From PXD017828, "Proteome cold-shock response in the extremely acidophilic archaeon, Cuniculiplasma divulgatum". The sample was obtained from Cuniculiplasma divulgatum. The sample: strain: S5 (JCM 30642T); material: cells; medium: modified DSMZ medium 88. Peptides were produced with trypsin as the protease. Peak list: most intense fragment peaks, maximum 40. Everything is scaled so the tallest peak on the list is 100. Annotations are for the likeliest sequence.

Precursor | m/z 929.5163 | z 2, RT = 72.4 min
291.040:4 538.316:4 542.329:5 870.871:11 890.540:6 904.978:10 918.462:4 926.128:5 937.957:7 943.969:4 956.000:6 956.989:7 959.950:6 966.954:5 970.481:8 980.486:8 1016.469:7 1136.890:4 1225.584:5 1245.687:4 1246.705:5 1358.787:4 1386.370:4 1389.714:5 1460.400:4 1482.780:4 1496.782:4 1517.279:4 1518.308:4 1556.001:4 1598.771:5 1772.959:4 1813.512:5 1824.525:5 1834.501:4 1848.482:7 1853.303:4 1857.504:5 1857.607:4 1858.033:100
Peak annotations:
* 542.33 = y5
* 1245.69 = y11
* 1358.79 = y12
* 1858.03 = p
Putative peptide: ITEGVISFIQIDPGQIK
Confidence: about even
Measured neutral mass: 1857.018 Da